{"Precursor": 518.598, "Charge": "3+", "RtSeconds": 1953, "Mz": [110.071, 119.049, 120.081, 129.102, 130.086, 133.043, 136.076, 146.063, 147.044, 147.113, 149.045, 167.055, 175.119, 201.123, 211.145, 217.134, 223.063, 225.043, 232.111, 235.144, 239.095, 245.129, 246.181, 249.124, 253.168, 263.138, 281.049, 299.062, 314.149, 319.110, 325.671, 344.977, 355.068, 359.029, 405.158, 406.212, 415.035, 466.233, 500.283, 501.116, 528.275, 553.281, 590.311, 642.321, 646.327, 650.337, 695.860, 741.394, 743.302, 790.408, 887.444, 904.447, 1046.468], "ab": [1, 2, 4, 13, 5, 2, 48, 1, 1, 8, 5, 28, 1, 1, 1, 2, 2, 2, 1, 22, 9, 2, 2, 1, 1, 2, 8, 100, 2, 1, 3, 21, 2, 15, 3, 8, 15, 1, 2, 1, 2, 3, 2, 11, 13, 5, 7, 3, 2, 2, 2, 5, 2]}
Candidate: YVLREENPFC(+57.02)VK 99%
PTMs: carbamidomethylation on C10
Chemical formula: C70H108N18O20S
Calculated mass: 1552.7708 Da
Share of listed intensity explained: 39%
Bonds covered: 8 of 11
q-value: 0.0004
Protein match: Four and a half LIM domains protein 2-like (LOC106574225, A0A1S3MQD0)
Protein positions: 19-30
Order taken from the database: L3-E6
Peak annotations:
147.113 y1
246.181 y2
406.212 y3
553.281 y4
650.337 y5
325.671 y5++
646.327 y10++
695.860 y11++
263.138 b2
790.408 b6
904.447 b7
129.102 y1-H2O
130.086 y1-NH3
245.129 b2-H2O
235.144 a2
405.158 internal PFC(+57.02)
528.275 internal LREE
120.081 immonium F
133.043 immonium C(cam)
136.076 immonium Y

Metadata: The sample was sourced from Salmo salar. Experimental condition: material: skin mucus; time: 7 weeks of feeding. Digestion was done with trypsin. Acquisition details: instrument Q Exactive, fragmentation HCD.